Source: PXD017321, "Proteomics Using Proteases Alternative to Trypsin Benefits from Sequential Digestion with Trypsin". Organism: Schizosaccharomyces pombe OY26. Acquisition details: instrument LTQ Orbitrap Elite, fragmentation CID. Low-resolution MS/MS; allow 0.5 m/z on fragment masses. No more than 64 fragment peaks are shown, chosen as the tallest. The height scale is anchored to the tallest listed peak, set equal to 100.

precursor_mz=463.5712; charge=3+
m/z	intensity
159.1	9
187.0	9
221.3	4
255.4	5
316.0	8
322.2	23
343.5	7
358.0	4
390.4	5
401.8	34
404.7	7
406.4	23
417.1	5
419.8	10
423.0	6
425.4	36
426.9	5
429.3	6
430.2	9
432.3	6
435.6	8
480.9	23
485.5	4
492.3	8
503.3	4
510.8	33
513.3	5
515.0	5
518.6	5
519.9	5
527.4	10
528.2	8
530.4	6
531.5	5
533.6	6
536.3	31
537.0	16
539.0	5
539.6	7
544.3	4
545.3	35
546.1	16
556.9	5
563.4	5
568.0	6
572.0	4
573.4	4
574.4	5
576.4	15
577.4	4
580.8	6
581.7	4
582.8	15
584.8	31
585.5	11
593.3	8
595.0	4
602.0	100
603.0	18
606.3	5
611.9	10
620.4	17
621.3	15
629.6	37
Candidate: DAIEKKQFAHAM - confident
Modifications: none; Molecular formula: C61H97N17O18S; Calculated mass: 1387.6918 Da; Error: -0.0 ppm; Explained intensity: 39%; Backbone bonds with an ion: 5 of 11; Protein match: ATP-dependent 6-phosphofructokinase (pfk1, O42938); Order not fixed by the main ion series: E4-H10
Explained peaks:
159.1	9	a2
187.0	9	b2
221.3	4	n/a
255.4	5	n/a
316.0	8	n/a
322.2	23	n/a
343.5	7	n/a
358.0	4	n/a
390.4	5	n/a
401.8	34	y10^3
404.7	7	n/a
406.4	23	n/a
417.1	5	n/a
419.8	10	n/a
423.0	6	n/a
425.4	36	y11^3
426.9	5	n/a
429.3	6	n/a
430.2	9	n/a
432.3	6	n/a
435.6	8	n/a
480.9	23	y8^2 or b8^2
485.5	4	n/a
492.3	8	n/a
503.3	4	n/a
510.8	33	n/a
513.3	5	n/a
515.0	5	n/a
518.6	5	n/a
519.9	5	n/a
527.4	10	n/a
528.2	8	n/a
530.4	6	n/a
531.5	5	n/a
533.6	6	n/a
536.3	31	n/a
537.0	16	n/a
539.0	5	n/a
539.6	7	n/a
544.3	4	n/a
545.3	35	y9^2
546.1	16	n/a
556.9	5	n/a
563.4	5	n/a
568.0	6	n/a
572.0	4	n/a
573.4	4	n/a
574.4	5	n/a
576.4	15	y5 or b10-NH3^2
577.4	4	n/a
580.8	6	n/a
581.7	4	n/a
582.8	15	n/a
584.8	31	b10^2
585.5	11	n/a
593.3	8	n/a
595.0	4	n/a
602.0	100	y10^2
603.0	18	n/a
606.3	5	n/a
611.9	10	n/a
620.4	17	b11^2
621.3	15	n/a
629.6	37	n/a